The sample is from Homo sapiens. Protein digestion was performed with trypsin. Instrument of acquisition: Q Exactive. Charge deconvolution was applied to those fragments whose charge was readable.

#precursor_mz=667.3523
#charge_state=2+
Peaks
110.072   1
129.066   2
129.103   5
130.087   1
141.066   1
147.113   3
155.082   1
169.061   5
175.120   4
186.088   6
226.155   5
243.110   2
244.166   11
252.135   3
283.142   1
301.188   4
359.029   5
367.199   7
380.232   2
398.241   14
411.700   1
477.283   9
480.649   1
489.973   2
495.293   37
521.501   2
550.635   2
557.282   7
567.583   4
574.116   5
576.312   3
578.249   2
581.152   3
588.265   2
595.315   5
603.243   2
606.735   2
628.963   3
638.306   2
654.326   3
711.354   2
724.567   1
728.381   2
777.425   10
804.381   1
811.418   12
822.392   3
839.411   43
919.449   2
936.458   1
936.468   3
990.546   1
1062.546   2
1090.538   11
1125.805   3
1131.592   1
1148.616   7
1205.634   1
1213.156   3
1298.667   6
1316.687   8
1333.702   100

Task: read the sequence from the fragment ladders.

The precursor appears at m/z 667.3523 with charge 2+; its neutral mass is 1332.690 Da.

Stepping through the y ions from the C-terminus, beginning from water plus a proton (19.018):
y1 147.113: +128.095 = K
y2 244.166: +97.053 = P
y3 301.188: +57.022 = G
y4 398.241: +97.053 = P
y5 495.293: +97.052 = P
y 777.425: +282.132 = an unread stretch
y 990.546: +213.121 = possibly G + R, or N + V
y 1148.616: +158.070 = possibly A + S, or G + T
The whole peptide (MH+) lies 185.08 above the last y ion, matching possibly A + N, or G + Q

b series, N-terminal end first, starting from the mass of a proton (1.007):
b2 186.088: +185.081 = possibly A + N, or G + Q
b3 243.110: +57.022 = G
b 557.282: +314.172 = possibly K + W
b 654.326: +97.044 = P
b 711.354: +57.028 = G
b 839.411: +128.057 = Q
b 936.468: +97.057 = P
b 1090.538: +154.070 = possibly G + P
From the last b ion to the whole peptide (MH+, less water): 225.15 = possibly K + P

Joining the ladders at b 243.110 and y 990.546: 101.05 = T

Result: <185.081>GT<213.121>PGQPPGPK, incomplete where a mass is shown.

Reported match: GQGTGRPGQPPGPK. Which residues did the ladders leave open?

Gap 185.081 -> GQ (185.080)
Gap 213.121 -> GR (213.123)
The peptide's calculated mass is 1332.690 Da.

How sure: 0.99
Annotation: 129.103: y1-H2O+, 130.087: y1-NH3+, 147.113: y1+, 155.082: int. PG, 169.061: b2-NH3+, 186.088: b2+, 226.155: y2-H2O+, 243.110: b3+, 244.166: y2+, 252.135: int. PPG, 283.142: int. PGQ, 301.188: y3+, 380.232: y4-H2O+, 398.241: y4+, 411.700: b9-NH3++, 495.293: y5+, 557.282: b6+, 654.326: b7+, 711.354: b8+, 777.425: y8+, 811.418: a9+, 822.392: b9-NH3+, 839.411: b9+, 919.449: b10-NH3+, 936.468: b10+, 990.546: y10+, 1062.546: a12+, 1090.538: b12+, 1131.592: y12-NH3+, 1148.616: y12+, 1333.702: parent+